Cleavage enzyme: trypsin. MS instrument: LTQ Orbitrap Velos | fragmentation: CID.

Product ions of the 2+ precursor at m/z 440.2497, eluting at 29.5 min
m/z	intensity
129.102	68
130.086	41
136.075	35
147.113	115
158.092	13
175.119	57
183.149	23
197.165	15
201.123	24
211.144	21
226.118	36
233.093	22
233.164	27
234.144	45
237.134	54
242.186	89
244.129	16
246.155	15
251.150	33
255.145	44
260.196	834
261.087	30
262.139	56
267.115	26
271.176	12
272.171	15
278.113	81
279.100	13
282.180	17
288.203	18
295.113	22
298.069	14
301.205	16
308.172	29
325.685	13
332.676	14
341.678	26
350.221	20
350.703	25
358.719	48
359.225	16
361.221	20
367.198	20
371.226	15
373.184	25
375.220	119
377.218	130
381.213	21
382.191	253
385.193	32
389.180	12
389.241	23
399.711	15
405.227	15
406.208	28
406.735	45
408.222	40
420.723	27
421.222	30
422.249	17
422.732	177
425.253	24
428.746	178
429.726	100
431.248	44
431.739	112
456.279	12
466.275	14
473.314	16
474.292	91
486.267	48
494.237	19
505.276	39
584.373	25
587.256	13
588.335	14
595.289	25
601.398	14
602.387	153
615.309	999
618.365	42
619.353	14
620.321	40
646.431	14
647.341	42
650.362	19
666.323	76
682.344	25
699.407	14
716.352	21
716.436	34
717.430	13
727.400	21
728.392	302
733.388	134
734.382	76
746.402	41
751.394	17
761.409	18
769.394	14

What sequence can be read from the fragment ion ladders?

The precursor has m/z 440.2497 and charge 2+, which gives a neutral mass of 878.485 Da.

Beginning at water plus a proton (19.018), read the y ions from the C-terminus:
y1 147.113: +128.095 = K
y2 262.139: +115.026 = D
y3 375.220: +113.081 = L/I
y4 474.292: +99.072 = V
y5 602.387: +128.095 = K
y6 716.436: +114.049 = N
Gap from the last y ion to MH+: 163.06 = Y

b ladder from the N-terminus, baseline proton = 1.007:
b2 278.113: +277.106 = maybe N + Y; order not shown
b3 406.208: +128.095 = K
b4 505.276: +99.068 = V
b5 618.365: +113.089 = L/I
b6 733.388: +115.023 = D
Difference between MH+ less water and the last b ion: 128.09 = K

Match: YNKVIDK, calculated mass 878.486 Da. The masses do not tell L from I, so that choice is not read from the ladders.

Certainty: firm, 99%
Fragment ions:
129.10	y1-H2O
130.09	y1-NH3
136.08	imm(Y)
147.11	y1
244.13	y2-H2O
261.09	b2-NH3
262.14	y2
278.11	b2
358.72	y6++
367.20	b6++
375.22	y3
389.18	b3-NH3
406.21	b3
431.25	parent-H2O++
431.74	parent-NH3++
456.28	y4-H2O
474.29	y4
505.28	b4
584.37	y5-H2O
602.39	y5
618.37	b5
699.41	y6-NH3
716.44	y6
733.39	b6